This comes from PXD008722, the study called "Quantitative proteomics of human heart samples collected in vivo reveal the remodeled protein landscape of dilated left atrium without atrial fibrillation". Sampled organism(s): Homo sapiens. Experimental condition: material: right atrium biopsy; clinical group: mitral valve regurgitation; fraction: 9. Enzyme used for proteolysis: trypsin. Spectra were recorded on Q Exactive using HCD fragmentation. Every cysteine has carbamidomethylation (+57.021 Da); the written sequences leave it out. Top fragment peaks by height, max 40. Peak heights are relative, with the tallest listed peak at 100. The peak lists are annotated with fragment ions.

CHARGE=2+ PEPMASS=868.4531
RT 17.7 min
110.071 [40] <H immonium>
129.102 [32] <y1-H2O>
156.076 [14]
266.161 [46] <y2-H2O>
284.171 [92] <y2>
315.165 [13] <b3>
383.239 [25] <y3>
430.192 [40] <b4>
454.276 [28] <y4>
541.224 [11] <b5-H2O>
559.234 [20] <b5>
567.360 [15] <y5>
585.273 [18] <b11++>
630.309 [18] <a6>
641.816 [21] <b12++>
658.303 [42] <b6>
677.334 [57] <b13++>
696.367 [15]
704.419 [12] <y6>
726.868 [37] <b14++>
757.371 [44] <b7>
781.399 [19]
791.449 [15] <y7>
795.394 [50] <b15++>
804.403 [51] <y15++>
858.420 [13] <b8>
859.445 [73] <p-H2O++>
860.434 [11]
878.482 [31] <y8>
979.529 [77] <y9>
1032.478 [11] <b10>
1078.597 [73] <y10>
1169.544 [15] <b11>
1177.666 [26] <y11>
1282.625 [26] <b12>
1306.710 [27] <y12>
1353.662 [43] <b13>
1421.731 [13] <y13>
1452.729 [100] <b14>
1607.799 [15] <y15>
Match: KGEDEVVTSSHLAVHK (99%)
Mods: none; Chemical formula: C74H122N22O26; Mass error: +0.9 ppm; Matched intensity: 96%; Cleavages seen: 14 of 15; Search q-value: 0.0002; Organism: Homo sapiens; Measured neutral mass: 1734.892 Da